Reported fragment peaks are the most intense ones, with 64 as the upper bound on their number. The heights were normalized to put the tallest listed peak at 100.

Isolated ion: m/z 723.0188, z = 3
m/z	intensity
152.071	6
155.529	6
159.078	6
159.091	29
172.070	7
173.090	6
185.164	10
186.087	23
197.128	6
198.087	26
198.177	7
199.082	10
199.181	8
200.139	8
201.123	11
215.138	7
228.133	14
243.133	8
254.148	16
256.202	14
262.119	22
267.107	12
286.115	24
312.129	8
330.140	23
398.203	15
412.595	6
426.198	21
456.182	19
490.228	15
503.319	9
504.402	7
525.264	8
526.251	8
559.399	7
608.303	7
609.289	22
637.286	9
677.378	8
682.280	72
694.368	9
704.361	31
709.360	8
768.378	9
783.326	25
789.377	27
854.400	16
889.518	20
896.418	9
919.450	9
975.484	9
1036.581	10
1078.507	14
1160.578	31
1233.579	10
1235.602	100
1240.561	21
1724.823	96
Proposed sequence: GSANIFNLDPNKLTPEHQGD (fairly confident)
Mods: none; Chemical formula: C93H143N27O33; Precursor mass error: +0.2 ppm; Share of listed intensity explained: 56%; Bonds covered: 8 of 19; Protein match: Type IX secretion system membrane protein PorP/SprF (Fjoh_3951, A5FCV6); Position in protein: 118-137; Species: Flavobacterium johnsoniae; Cleavage: one end was not made by the enzyme; Residues the ladder does not order: G1-N4, N7-D9, P10-K12, P15-E16, H17-D20
What each peak is:
152.071	6	?
155.529	6	?
159.078	6	internal SA
159.091	29	?
172.070	7	?
173.090	6	?
185.164	10	?
186.087	23	internal AN
197.128	6	internal LT-H2O
198.087	26	b3-H2O
198.177	7	?
199.082	10	?
199.181	8	?
200.139	8	internal NI-CO
201.123	11	?
215.138	7	internal LT
228.133	14	internal NI
243.133	8	?
254.148	16	?
256.202	14	?
262.119	22	internal FN
267.107	12	internal EH
286.115	24	?
312.129	8	b4-H2O
330.140	23	b4
398.203	15	?
412.595	6	?
426.198	21	b5-NH3
456.182	19	y4
490.228	15	internal FNLD
503.319	9	?
504.402	7	?
525.264	8	?
526.251	8	?
559.399	7	?
608.303	7	?
609.289	22	?
637.286	9	?
677.378	8	?
682.280	72	y6
694.368	9	?
704.361	31	?
709.360	8	?
768.378	9	?
783.326	25	y7
789.377	27	y14²⁺
854.400	16	y15-NH3²⁺
889.518	20	?
896.418	9	y8
919.450	9	y16²⁺
975.484	9	?
1036.581	10	?
1078.507	14	?
1160.578	31	?
1233.579	10	?
1235.602	100	y11
1240.561	21	?
1724.823	96	y15

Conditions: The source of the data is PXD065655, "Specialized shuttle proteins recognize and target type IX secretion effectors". This one is from Flavobacterium johnsoniae. The proteins underwent trypsin digestion. Acquisition instrument: Q Exactive Plus. The peak lists were processed by MaxQuant, which moves fragments of known charge to their 1+ m/z.